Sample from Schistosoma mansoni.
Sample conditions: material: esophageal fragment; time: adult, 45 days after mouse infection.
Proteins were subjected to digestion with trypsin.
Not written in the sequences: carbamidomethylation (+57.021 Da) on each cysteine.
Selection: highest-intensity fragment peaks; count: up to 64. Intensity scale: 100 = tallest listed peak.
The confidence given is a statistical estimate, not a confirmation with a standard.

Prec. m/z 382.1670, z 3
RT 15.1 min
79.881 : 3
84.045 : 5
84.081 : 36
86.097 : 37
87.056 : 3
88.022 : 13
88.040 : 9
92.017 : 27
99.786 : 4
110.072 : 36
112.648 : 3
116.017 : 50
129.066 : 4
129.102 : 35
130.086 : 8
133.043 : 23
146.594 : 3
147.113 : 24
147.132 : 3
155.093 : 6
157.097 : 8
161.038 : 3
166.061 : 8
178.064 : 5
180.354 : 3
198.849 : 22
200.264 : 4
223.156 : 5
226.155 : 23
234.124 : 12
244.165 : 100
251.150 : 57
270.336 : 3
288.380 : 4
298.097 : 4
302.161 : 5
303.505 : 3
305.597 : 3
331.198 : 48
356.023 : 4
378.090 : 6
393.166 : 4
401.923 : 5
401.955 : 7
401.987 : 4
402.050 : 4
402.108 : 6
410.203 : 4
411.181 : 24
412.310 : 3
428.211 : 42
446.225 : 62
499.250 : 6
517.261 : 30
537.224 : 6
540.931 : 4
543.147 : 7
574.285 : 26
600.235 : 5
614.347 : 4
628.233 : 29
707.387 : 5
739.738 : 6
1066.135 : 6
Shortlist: {"LHCCGADSPK": "99%"}
Modifications: only the fixed ones
Calculated mass: 1143.4801 Da
Mass error: -0.8 ppm
Share of listed intensity explained: 72%
Bond coverage: 8 of 9
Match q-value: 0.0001
Residues the ladder does not order: L1-H2
Labelled peaks:
79.881 : 3 = ?
84.045 : 5 = ?
84.081 : 36 = imm. K-NH3
86.097 : 37 = imm. L/I
87.056 : 3 = ?
88.022 : 13 = ?
88.040 : 9 = imm. D
92.017 : 27 = ?
99.786 : 4 = ?
110.072 : 36 = imm. H
112.648 : 3 = ?
116.017 : 50 = ?
129.066 : 4 = internal GA
129.102 : 35 = y1-H2O
130.086 : 8 = y1-NH3
133.043 : 23 = imm. C(cam)
146.594 : 3 = ?
147.113 : 24 = y1
147.132 : 3 = ?
155.093 : 6 = ?
157.097 : 8 = y3-H2O(2+)
161.038 : 3 = ?
166.061 : 8 = ?
178.064 : 5 = ?
180.354 : 3 = ?
198.849 : 22 = ?
200.264 : 4 = ?
223.156 : 5 = a2
226.155 : 23 = y2-H2O
234.124 : 12 = ?
244.165 : 100 = y2
251.150 : 57 = b2
270.336 : 3 = ?
288.380 : 4 = ?
298.097 : 4 = internal HC
302.161 : 5 = ?
303.505 : 3 = ?
305.597 : 3 = ?
331.198 : 48 = y3
356.023 : 4 = ?
378.090 : 6 = internal CCG
393.166 : 4 = b3-H2O
401.923 : 5 = ?
401.955 : 7 = ?
401.987 : 4 = ?
402.050 : 4 = ?
402.108 : 6 = ?
410.203 : 4 = ?
411.181 : 24 = b3
412.310 : 3 = ?
428.211 : 42 = y4-H2O
446.225 : 62 = y4
499.250 : 6 = y5-H2O
517.261 : 30 = y5
537.224 : 6 = ?
540.931 : 4 = ?
543.147 : 7 = ?
574.285 : 26 = y6
600.235 : 5 = a5
614.347 : 4 = ?
628.233 : 29 = b5
707.387 : 5 = ?
739.738 : 6 = ?
1066.135 : 6 = ?